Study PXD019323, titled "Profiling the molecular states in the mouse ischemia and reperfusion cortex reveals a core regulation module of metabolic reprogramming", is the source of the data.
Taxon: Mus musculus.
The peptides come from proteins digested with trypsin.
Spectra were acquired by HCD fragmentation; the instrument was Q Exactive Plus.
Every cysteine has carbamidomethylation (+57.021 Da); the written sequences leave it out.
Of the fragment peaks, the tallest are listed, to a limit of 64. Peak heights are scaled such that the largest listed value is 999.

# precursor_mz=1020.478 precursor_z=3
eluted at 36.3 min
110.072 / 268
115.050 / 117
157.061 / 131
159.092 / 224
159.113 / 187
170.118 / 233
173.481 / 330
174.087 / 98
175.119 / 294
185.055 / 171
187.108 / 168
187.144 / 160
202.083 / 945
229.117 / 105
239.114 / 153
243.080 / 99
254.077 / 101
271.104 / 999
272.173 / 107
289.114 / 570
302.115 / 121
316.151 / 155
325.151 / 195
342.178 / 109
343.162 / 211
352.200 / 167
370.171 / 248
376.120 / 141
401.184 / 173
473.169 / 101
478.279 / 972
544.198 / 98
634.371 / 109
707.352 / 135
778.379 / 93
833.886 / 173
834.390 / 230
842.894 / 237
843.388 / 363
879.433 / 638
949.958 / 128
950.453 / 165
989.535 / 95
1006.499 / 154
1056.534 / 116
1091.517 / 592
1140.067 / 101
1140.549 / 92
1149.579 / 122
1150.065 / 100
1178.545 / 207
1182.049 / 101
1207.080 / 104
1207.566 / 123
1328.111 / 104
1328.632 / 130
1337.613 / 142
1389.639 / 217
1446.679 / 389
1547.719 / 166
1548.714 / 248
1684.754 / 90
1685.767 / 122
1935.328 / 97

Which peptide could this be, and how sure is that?
SNSVEMDWVLK[+86.0368]HTGPNSPDTANDGFVR - 0.90

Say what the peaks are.
Imm-H 110.072; Imm-W 159.092; internal SV-CO 159.113; a(2) 174.087; y(1) 175.119; b(2)-NH3 185.055; internal SV 187.108; b(2) 202.083; internal VE 229.117; internal HT 239.114; b(3)-H2O 271.104; b(3) 289.114; internal DW 302.115; internal SVE 316.151; internal K[+86.0368]H 352.200; b(4)-H2O 370.171; internal EMD 376.120; internal DWV 401.184; y(4) 478.279; y(6) 707.352; y(7) 778.379; y(16)-H2O^2+ 833.886; y(16)-NH3^2+ 834.390; y(16)^2+ 842.894; y(16)^2+ M+1 843.388; y(8) 879.433; y(17)^2+ 949.958; y(17)^2+ M+1 950.453; y(18)^2+ 1006.499; y(10) 1091.517; y(20)-H2O^2+ 1140.067; y(20)-NH3^2+ 1140.549; y(11) 1178.545; y(23)-NH3^2+ 1328.111; y(13) 1389.639; y(14) 1446.679; y(15) 1547.719; y(15) M+1 1548.714; y(16) 1684.754; y(16) M+1 1685.767